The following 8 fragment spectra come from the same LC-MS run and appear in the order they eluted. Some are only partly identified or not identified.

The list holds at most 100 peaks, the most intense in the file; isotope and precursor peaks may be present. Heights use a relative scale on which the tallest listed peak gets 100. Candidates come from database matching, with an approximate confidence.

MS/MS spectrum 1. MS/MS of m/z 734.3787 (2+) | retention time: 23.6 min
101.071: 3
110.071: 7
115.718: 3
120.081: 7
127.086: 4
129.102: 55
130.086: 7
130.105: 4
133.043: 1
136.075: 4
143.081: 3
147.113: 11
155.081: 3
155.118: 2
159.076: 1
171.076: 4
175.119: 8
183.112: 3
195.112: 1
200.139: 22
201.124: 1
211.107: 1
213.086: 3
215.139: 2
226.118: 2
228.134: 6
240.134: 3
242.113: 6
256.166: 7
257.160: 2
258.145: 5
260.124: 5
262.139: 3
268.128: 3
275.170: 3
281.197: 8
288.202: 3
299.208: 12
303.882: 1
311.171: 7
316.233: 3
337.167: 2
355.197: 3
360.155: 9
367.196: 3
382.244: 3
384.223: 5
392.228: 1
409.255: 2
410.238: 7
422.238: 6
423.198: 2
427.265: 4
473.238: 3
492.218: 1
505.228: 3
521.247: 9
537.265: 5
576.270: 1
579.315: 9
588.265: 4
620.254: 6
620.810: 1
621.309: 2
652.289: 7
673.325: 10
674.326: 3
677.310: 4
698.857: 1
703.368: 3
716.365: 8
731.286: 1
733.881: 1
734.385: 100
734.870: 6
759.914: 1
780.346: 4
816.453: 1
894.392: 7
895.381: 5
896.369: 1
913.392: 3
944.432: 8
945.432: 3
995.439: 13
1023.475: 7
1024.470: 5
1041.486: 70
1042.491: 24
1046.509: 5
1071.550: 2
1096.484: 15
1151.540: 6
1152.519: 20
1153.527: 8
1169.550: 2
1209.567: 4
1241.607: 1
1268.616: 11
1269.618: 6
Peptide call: AKVQP(ox)YLDDFQK - low
Labelled peaks:
147.113  y1
275.170  y2
422.238  y3
537.265  y4
652.289  y5
1041.486  y8
521.247  y8^2+
1169.550  y9
1268.616  y10
698.857  y11^2+
200.139  b2
299.208  b3
427.265  b4
703.368  b6
816.453  b7
1046.509  b9
129.102  y1-H2O
130.086  y1-NH3
257.160  y2-H2O
258.145  y2-NH3
1023.475  y8-H2O
1151.540  y9-H2O
1152.519  y9-NH3
576.270  y9-H2O^2+
183.112  b2-NH3
281.197  b3-H2O
409.255  b4-H2O
410.238  b4-NH3
228.134  int. VQ
242.113  int. QP(ox)
505.228  int. P(ox)YLD
620.254  int. P(ox)YLDD
101.071  Q immonium
120.081  F immonium
136.075  Y immonium
130.105  y1-H2O isotope
1024.470  y8-H2O isotope
1042.491  y8 isotope
1153.527  y9-NH3 isotope
1269.618  y10 isotope

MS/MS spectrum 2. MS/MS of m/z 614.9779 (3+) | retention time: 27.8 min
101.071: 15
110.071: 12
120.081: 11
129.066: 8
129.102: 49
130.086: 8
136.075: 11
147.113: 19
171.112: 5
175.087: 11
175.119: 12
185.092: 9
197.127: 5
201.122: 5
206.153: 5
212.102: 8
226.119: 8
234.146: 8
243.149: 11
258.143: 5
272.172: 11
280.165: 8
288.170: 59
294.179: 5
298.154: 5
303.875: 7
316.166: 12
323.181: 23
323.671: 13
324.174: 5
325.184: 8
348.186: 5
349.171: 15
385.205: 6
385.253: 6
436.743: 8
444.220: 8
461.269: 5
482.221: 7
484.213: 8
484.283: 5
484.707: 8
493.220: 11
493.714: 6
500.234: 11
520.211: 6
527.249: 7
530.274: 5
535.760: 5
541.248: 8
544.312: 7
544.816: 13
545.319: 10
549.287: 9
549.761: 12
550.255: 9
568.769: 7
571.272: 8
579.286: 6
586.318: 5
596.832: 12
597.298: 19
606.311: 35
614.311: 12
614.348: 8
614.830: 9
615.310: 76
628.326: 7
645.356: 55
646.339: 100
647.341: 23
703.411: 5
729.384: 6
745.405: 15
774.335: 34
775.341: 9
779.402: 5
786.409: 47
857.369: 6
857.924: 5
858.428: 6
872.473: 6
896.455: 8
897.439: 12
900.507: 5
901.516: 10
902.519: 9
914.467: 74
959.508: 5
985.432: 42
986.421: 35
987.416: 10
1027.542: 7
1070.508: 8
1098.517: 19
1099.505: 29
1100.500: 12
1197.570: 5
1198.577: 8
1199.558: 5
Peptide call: GASGTREDPNLVPSISN(deam)K - high
Precursor mass error: -0.0 ppm
Bonds covered: 9 of 17
Protein: Cytochrome c oxidase subunit 5B, mitochondrial (COX5B, P10606)
Order taken from the database: G1-A2, S3-R6, E7-D8, P9-N10, S14-I15, S16-N17
Labelled peaks:
147.113  y1
349.171  y3
175.087  y3^2+
549.287  y5
646.339  y6
323.671  y6^2+
745.405  y7
857.924  y16^2+
129.066  b2
530.274  b6
774.335  b8
985.432  b10
493.220  b10^2+
1098.517  b11
549.761  b11^2+
1197.570  b12
129.102  y1-H2O
130.086  y1-NH3
628.326  y6-H2O
484.213  b10-H2O^2+
484.707  b10-NH3^2+
541.248  b11-NH3^2+
101.071  a2
325.184  int. PNL
385.205  int. PSIS
444.220  int. GTRE
500.234  int. PSISN(deam)
324.174  y6^2+ isotope
647.341  y6 isotope
775.341  b8 isotope
858.428  y16^2+ isotope

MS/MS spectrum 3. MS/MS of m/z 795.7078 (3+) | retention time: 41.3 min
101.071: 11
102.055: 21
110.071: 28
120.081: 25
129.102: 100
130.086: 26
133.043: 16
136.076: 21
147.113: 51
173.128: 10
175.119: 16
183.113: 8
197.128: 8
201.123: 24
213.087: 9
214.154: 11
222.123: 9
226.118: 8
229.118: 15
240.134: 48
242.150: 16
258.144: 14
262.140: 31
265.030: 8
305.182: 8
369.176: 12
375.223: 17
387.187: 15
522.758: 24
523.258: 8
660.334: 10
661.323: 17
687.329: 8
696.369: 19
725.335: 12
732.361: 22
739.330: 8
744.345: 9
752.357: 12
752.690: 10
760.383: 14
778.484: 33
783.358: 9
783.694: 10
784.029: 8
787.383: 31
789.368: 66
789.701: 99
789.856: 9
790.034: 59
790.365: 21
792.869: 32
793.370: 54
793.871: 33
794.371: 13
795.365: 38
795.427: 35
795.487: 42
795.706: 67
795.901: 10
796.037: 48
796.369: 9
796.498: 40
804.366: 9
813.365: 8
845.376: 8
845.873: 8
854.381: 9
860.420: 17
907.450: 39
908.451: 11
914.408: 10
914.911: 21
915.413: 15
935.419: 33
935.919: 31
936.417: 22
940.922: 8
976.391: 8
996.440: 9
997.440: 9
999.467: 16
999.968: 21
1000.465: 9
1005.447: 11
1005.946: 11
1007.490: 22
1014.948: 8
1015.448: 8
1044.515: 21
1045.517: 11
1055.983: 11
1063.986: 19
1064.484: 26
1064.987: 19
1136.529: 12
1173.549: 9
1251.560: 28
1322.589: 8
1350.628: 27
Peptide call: EKEKYQEEFEHFQQELDK via the M+1 peak - high
Bonds covered: 14 of 17
Protein: Protein ERGIC-53 (LMAN1, P49257)
Order taken from the database: Y5-Q6, E8-F9
Labelled peaks:
147.113  y1
262.140  y2
375.223  y3
760.383  y6
907.450  y7
1044.515  y8
522.758  y8^2+
1173.549  y9
725.335  y11^2+
789.856  y12^2+
935.419  y14^2+
999.467  y15^2+
1063.986  y16^2+
752.357  y17^3+
258.144  b2
387.187  b3
739.330  b11^2+
940.922  b14^2+
1005.447  b15^2+
129.102  y1-H2O
130.086  y1-NH3
845.376  y13-NH3^2+
240.134  b2-H2O
369.176  b3-H2O
660.334  b5-H2O
661.323  b5-NH3
1322.589  b10-H2O
996.440  b15-H2O^2+
102.055  a1
789.368  prec-H2O^3+
201.123  int. LD-CO
229.118  int. LD
101.071  Q immonium
110.071  H immonium
120.081  F immonium
136.076  Y immonium
523.258  y8^2+ isotope
752.690  y17^3+ isotope
789.701  prec-H2O^3+ isotope
790.034  prec-H2O^3+ 2nd isotope
790.365  prec-H2O^3+ 3rd isotope
845.873  y13-NH3^2+ isotope
908.451  y7 isotope
935.919  y14^2+ isotope
936.417  y14^2+ 2nd isotope
999.968  y15^2+ isotope
1000.465  y15^2+ 2nd isotope
1005.946  b15^2+ isotope
1045.517  y8 isotope
1064.484  y16^2+ isotope
1064.987  y16^2+ 2nd isotope

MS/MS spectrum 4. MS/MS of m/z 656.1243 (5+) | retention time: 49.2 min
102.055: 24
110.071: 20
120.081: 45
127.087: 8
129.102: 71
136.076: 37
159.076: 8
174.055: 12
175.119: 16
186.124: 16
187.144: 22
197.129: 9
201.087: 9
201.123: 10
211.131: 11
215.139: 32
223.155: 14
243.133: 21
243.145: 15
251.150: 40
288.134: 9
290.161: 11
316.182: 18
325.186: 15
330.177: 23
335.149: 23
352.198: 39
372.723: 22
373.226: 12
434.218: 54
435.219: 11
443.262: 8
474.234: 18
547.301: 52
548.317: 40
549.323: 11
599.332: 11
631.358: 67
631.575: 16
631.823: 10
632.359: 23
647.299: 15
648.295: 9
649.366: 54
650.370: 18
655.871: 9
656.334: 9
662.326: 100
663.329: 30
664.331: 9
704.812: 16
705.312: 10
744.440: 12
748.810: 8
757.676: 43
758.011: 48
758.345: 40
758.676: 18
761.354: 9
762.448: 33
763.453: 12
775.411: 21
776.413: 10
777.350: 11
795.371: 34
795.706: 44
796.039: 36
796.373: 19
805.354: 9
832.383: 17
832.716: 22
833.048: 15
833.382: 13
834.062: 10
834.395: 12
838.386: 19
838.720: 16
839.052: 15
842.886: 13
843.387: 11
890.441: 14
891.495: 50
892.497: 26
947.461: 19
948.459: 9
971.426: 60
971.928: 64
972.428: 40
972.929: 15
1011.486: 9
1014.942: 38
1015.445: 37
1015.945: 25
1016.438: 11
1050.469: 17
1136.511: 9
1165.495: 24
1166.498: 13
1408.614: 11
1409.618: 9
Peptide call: HLTPVTLELGGKSPC(cam)YIDKDC(cam)DLDIVC(cam)R via the M+2 peak - high
Bonds covered: 22 of 27
Protein: Aldehyde dehydrogenase family 3 member A2 (ALDH3A2, P51648)
Order taken from the database: H1-L2, P4-V5, G10-K12, P14-C15
Labelled peaks:
175.119  y1
335.149  y2
434.218  y3
547.301  y4
662.326  y5
775.411  y6
890.441  y7
1050.469  y8
1165.495  y9
647.299  y10^2+
1408.614  y11
704.812  y11^2+
761.354  y12^2+
842.886  y13^2+
971.426  y15^2+
1014.942  y16^2+
757.676  y19^3+
795.371  y20^3+
838.386  y21^3+
251.150  b2
352.198  b3
548.317  b5
649.366  b6
325.186  b6^2+
762.448  b7
891.495  b8
834.062  b22^3+
631.358  b6-H2O
316.182  b6-H2O^2+
744.440  b7-H2O
372.723  b7-H2O^2+
223.155  a2
186.124  int. GK
187.144  int. LT-CO
197.129  int. PV
201.123  int. VT
215.139  int. LT
243.133  int. LE
243.145  int. GGK
330.177  int. GGKS
102.055  E immonium
110.071  H immonium
136.076  Y immonium
373.226  b7-H2O^2+ isotope
435.219  y3 isotope
549.323  b5 isotope
632.359  b6-H2O isotope
650.370  b6 isotope
663.329  y5 isotope
664.331  y5 2nd isotope
705.312  y11^2+ isotope
758.011  y19^3+ isotope
758.345  y19^3+ 2nd isotope
758.676  y19^3+ 3rd isotope
763.453  b7 isotope
776.413  y6 isotope
795.706  y20^3+ isotope
796.039  y20^3+ 2nd isotope
796.373  y20^3+ 3rd isotope
834.395  b22^3+ isotope
838.720  y21^3+ isotope
839.052  y21^3+ 2nd isotope
843.387  y13^2+ isotope
892.497  b8 isotope
971.928  y15^2+ isotope
972.428  y15^2+ 2nd isotope
972.929  y15^2+ 3rd isotope
1015.445  y16^2+ isotope
1015.945  y16^2+ 2nd isotope
1016.438  y16^2+ 3rd isotope
1166.498  y9 isotope
1409.618  y11 isotope

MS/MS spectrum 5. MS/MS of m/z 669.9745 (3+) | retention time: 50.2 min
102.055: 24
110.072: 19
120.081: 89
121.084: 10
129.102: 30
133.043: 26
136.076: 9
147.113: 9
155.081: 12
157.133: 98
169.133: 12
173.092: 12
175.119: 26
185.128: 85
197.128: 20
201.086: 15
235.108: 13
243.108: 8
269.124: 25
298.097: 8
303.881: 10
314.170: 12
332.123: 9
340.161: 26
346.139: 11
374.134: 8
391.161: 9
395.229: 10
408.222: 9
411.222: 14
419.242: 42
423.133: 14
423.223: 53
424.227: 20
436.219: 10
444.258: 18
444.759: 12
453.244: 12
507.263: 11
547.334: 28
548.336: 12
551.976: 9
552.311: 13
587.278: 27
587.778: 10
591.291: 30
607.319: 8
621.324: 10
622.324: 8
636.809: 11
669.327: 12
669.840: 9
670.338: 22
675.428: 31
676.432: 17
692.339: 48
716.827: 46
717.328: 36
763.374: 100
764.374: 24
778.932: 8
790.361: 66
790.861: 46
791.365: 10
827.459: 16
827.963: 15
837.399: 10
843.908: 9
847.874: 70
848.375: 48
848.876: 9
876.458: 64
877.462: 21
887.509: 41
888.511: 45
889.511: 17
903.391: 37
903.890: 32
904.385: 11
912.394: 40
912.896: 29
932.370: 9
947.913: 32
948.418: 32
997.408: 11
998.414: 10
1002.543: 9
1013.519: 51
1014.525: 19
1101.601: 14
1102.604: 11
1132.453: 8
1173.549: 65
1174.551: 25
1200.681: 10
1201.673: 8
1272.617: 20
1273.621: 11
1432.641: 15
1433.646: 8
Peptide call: LAEN(deam)FC(cam)VC(cam)HLATGDMLR - high
Precursor mass error: +0.2 ppm
Bonds covered: 14 of 16
Protein: Adenylate kinase 2, mitochondrial (AK2, P54819)
Order taken from the database: G13-D14, M15-L16
Labelled peaks:
175.119  y1
419.242  y3
591.291  y5
692.339  y6
763.374  y7
876.458  y8
1013.519  y9
507.263  y9^2+
1173.549  y10
587.278  y10^2+
1272.617  y11
636.809  y11^2+
1432.641  y12
716.827  y12^2+
790.361  y13^2+
847.874  y14^2+
912.394  y15^2+
947.913  y16^2+
185.128  b2
314.170  b3
1132.453  b9
903.391  y15-H2O^2+
157.133  a2
155.081  int. AT-H2O
173.092  int. AT
201.086  int. AE
298.097  int. C(cam)H
423.133  int. N(deam)FC(cam)
102.055  E immonium
110.072  H immonium
120.081  F immonium
133.043  C(cam) immonium
121.084  F immonium isotope
587.778  y10^2+ isotope
717.328  y12^2+ isotope
764.374  y7 isotope
790.861  y13^2+ isotope
791.365  y13^2+ 2nd isotope
848.375  y14^2+ isotope
848.876  y14^2+ 2nd isotope
877.462  y8 isotope
903.890  y15-H2O^2+ isotope
904.385  y15-H2O^2+ 2nd isotope
912.896  y15^2+ isotope
948.418  y16^2+ isotope
1014.525  y9 isotope
1174.551  y10 isotope
1273.621  y11 isotope
1433.646  y12 isotope

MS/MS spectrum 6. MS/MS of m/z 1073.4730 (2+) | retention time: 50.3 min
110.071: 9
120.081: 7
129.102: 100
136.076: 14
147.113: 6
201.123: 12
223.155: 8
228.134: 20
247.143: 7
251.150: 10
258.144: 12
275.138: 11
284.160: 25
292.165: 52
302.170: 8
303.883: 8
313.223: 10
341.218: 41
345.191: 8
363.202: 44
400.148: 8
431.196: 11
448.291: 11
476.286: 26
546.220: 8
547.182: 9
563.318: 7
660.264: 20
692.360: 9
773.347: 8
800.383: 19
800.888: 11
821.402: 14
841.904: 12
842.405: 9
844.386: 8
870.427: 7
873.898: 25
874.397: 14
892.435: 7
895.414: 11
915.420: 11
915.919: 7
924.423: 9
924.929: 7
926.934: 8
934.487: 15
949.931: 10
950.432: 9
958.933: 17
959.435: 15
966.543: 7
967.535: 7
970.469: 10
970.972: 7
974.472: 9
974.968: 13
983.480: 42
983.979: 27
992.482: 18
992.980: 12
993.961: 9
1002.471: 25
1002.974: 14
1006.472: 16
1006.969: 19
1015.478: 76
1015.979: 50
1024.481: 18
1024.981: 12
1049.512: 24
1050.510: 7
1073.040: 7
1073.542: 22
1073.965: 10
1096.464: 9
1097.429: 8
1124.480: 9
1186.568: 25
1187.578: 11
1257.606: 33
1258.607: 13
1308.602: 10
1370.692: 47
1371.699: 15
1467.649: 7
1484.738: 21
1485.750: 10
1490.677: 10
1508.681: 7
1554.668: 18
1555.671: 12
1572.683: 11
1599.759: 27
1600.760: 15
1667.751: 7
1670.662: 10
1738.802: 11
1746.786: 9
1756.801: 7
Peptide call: YKAISEELDHALNDM(ox)TS(ph)I - medium; or YKAISEELDHALNDM(ox)T(ph)SI - very low
Same sequence; the site is what is uncertain.
Labelled peaks (top candidate):
400.148  y3
547.182  y4
1097.429  y9
1670.662  y14
292.165  b2
363.202  b3
476.286  b4
563.318  b5
692.360  b6
821.402  b7
934.487  b8
1049.512  b9
1186.568  b10
1257.606  b11
1370.692  b12
1484.738  b13
1599.759  b14
800.383  b14^2+
1746.786  b15
873.898  b15^2+
924.423  b16^2+
201.123  y2-H3PO4
302.170  y3-H3PO4
1572.683  y14-H3PO4
1756.801  y16-H3PO4
275.138  b2-NH3
345.191  b3-H2O
915.420  b16-H2O^2+
958.933  b17-H3PO4^2+
448.291  a4
1024.481  prec-H3PO4^2+
228.134  int. LN
313.223  int. KAI
110.071  H immonium
136.076  Y immonium
800.888  b14^2+ isotope
874.397  b15^2+ isotope
915.919  b16-H2O^2+ isotope
924.929  b16^2+ isotope
959.435  b17-H3PO4^2+ isotope
1024.981  prec-H3PO4^2+ isotope
1050.510  b9 isotope
1187.578  b10 isotope
1258.607  b11 isotope
1371.699  b12 isotope
1485.750  b13 isotope
1600.760  b14 isotope

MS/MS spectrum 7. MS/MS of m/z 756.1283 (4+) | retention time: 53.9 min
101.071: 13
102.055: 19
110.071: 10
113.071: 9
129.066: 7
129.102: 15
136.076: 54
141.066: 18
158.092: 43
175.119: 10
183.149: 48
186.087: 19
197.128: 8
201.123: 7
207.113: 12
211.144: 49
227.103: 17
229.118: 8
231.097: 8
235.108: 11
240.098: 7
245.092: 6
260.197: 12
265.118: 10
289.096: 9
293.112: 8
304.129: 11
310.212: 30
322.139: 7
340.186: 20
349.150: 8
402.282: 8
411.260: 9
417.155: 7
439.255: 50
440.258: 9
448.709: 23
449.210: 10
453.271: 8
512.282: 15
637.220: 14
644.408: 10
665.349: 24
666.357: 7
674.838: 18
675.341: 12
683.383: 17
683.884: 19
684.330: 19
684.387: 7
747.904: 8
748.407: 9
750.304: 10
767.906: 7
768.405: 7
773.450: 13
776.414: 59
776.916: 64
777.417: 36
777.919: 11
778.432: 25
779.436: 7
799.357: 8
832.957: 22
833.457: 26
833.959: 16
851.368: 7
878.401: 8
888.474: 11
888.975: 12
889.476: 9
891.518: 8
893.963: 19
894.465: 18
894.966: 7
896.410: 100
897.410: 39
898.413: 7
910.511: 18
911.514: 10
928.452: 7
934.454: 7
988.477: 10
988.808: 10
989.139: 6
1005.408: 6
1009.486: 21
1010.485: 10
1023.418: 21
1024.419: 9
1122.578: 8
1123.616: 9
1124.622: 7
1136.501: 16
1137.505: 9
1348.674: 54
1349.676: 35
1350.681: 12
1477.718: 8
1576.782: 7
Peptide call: YASIC(cam)QQN(deam)GIVPIVEPEILPDGDHDLK - fairly high
Precursor mass error: +1.3 ppm
Bonds covered: 16 of 26
Order taken from the database: Y1-A2, I4-Q7, N8-G9, P12-I13, P16-E17, G22-D23, H24-D25, L26-K27
Labelled peaks:
260.197  y2
512.282  y4
684.330  y6
799.357  y7
896.410  y8
448.709  y8^2+
1009.486  y9
1122.578  y10
1348.674  y12
674.838  y12^2+
1477.718  y13
1576.782  y14
893.963  y16^2+
235.108  b2
322.139  b3
851.368  b7
1023.418  b9
1136.501  b10
129.102  y1-H2O
878.401  y8-H2O
304.129  b3-H2O
1005.408  b9-H2O
207.113  a2
310.212  int. IVP
340.186  int. PEI
417.155  int. C(cam)QQ
439.255  int. PIVE
453.271  int. PEIL
637.220  int. PDGDHD
665.349  int. PIVEPE
101.071  Q immonium
102.055  E immonium
110.071  H immonium
136.076  Y immonium
440.258  int. PIVE isotope
449.210  y8^2+ isotope
666.357  int. PIVEPE isotope
675.341  y12^2+ isotope
894.465  y16^2+ isotope
894.966  y16^2+ 2nd isotope
897.410  y8 isotope
898.413  y8 2nd isotope
1010.485  y9 isotope
1024.419  b9 isotope
1137.505  b10 isotope
1349.676  y12 isotope
1350.681  y12 2nd isotope

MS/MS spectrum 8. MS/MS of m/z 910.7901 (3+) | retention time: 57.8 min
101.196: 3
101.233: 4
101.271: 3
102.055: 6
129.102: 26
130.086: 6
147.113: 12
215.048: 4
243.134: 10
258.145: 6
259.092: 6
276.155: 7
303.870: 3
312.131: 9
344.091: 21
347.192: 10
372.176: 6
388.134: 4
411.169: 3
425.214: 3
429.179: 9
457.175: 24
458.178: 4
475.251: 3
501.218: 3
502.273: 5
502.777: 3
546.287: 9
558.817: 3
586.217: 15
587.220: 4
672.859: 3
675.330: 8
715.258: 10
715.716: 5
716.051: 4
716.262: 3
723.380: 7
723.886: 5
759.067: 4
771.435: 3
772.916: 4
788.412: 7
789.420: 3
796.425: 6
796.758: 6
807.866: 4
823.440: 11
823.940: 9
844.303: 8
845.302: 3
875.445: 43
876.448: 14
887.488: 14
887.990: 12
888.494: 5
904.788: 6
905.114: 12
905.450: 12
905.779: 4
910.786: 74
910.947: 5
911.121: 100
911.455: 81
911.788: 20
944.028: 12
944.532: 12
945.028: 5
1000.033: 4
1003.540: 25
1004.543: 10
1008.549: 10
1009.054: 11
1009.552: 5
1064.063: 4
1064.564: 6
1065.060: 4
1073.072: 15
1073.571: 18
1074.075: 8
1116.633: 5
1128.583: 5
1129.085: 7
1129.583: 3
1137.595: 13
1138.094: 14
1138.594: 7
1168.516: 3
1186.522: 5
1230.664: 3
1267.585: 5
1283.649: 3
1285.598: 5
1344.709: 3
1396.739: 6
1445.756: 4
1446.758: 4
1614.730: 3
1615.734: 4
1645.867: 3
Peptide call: C(pyrocam)AELEEELKTVTNNLKSLEAQAEK - medium
Labelled peaks:
147.113  y1
276.155  y2
347.192  y3
475.251  y4
546.287  y5
675.330  y6
788.412  y7
875.445  y8
1003.540  y9
502.273  y9^2+
1116.633  y10
558.817  y10^2+
1230.664  y11
1344.709  y12
672.859  y12^2+
1445.756  y13
723.380  y13^2+
772.916  y14^2+
1645.867  y15
823.440  y15^2+
887.488  y16^2+
944.028  y17^2+
1008.549  y18^2+
1073.072  y19^2+
1137.595  y20^2+
796.425  y21^3+
215.048  b2
344.091  b3
457.175  b4
586.217  b5
715.258  b6
844.303  b7
1186.522  b10
1285.598  b11
1614.730  b14
807.866  b14^2+
129.102  y1-H2O
130.086  y1-NH3
258.145  y2-H2O
1000.033  y18-NH3^2+
1064.063  y19-H2O^2+
1064.564  y19-NH3^2+
1128.583  y20-H2O^2+
1129.085  y20-NH3^2+
1168.516  b10-H2O
1267.585  b11-H2O
429.179  a4
904.788  prec-H2O^3+
905.114  prec-NH3^3+
910.786  prec^3+
243.134  int. EL
259.092  int. EE
372.176  int. ELE
388.134  int. EEE
501.218  int. ELEE
102.055  E immonium
458.178  b4 isotope
502.777  y9^2+ isotope
587.220  b5 isotope
716.262  b6 isotope
723.886  y13^2+ isotope
789.420  y7 isotope
796.758  y21^3+ isotope
823.940  y15^2+ isotope
845.302  b7 isotope
876.448  y8 isotope
887.990  y16^2+ isotope
888.494  y16^2+ 2nd isotope
905.450  prec-NH3^3+ isotope
905.779  prec-NH3^3+ 2nd isotope
911.121  prec^3+ isotope
911.455  prec^3+ 2nd isotope
911.788  prec^3+ 3rd isotope
944.532  y17^2+ isotope
945.028  y17^2+ 2nd isotope
1004.543  y9 isotope
1009.054  y18^2+ isotope
1009.552  y18^2+ 2nd isotope
1065.060  y19-NH3^2+ isotope
1073.571  y19^2+ isotope
1074.075  y19^2+ 2nd isotope
1129.583  y20-NH3^2+ isotope
1138.094  y20^2+ isotope
1138.594  y20^2+ 2nd isotope
1446.758  y13 isotope
1615.734  b14 isotope

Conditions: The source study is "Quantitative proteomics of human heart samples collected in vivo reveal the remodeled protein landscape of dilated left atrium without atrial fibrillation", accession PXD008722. organism=Homo sapiens. Conditions of this sample: material: right atrium biopsy; clinical group: mitral valve regurgitation; fraction: 9. The peptides come from proteins digested with trypsin. Spectra from Q Exactive, fragmentation method HCD.